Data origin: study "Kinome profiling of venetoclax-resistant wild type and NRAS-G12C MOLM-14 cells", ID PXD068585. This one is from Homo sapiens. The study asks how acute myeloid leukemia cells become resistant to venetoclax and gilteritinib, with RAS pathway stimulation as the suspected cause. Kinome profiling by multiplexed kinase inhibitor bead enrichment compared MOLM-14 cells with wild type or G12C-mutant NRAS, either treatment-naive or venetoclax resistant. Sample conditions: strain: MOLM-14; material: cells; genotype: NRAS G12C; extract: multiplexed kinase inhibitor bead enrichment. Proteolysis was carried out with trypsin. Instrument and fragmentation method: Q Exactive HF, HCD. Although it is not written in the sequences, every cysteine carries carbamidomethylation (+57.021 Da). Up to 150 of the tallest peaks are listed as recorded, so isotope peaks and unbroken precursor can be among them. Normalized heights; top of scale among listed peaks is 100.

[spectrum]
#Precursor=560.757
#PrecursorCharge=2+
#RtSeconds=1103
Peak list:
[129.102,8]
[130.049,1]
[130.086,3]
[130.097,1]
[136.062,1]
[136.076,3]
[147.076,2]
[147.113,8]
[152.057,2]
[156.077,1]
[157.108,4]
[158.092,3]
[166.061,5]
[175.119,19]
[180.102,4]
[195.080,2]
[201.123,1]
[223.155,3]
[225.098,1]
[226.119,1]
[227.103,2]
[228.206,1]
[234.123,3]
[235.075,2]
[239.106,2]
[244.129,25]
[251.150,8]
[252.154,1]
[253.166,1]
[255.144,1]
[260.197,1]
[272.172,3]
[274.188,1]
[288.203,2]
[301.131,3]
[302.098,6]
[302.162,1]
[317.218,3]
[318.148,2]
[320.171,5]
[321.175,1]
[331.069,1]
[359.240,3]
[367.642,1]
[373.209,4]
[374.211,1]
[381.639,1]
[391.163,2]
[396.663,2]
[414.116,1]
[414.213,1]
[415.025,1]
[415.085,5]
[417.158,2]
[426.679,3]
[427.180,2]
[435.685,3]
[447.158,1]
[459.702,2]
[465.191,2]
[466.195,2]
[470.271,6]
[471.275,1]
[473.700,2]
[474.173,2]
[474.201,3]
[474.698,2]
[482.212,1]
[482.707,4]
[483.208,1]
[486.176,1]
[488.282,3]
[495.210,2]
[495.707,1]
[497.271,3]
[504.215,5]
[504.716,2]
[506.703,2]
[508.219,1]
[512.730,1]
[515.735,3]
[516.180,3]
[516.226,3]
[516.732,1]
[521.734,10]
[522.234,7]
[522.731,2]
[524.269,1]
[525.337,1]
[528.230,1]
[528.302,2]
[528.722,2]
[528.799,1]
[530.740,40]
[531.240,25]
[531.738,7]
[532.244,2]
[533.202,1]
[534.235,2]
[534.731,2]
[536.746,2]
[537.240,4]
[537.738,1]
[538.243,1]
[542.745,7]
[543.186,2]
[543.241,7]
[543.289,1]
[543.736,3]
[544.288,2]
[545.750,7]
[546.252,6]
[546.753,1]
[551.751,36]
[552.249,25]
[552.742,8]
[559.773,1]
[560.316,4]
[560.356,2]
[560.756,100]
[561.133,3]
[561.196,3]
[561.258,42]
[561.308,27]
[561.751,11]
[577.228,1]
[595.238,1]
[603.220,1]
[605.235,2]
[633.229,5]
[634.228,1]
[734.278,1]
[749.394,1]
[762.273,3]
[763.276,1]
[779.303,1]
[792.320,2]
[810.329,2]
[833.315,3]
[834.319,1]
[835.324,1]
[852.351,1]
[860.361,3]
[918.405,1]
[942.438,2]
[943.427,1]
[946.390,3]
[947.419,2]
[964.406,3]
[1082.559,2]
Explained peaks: y1-H2O 157.108, y1-NH3 158.092, y1 175.119, a2 223.155, b2 251.150, b2 iso1 252.154, y2 288.203, b3-H2O 320.171, b3-H2O iso1 321.175, y3 359.240, b6++ 381.639, b7++ 417.158, y7-H2O++ 426.679, y7-H2O++ iso1 427.180, y7++ 435.685, b8-NH3++ 465.191, y4-H2O 470.271, y4-H2O iso1 471.275, b8++ 473.700, b8++ iso1 474.201, b8++ iso2 474.698, y4 488.282, y8-H2O++ 495.210, y8-H2O++ iso1 495.707, y8++ 504.215, y8++ iso1 504.716, prec-H2O++ 551.751, prec-H2O++ iso1 552.249, prec++ 560.756, prec++ iso1 561.258, a5 605.235, b5 633.229, b5 iso1 634.228, a6 734.278, b6 762.273, b6 iso1 763.276, b7 833.315, b7 iso1 834.319, y7-H2O 852.351, a8 918.405, b8 946.390
Suggested sequence: IHSQEEALR with a calcium ion in place of two protons (+37.947 Da) (unlocalised) (high)
Protein: Pyridoxal kinase (PDXK, O00764); Observed mass: 1119.499 Da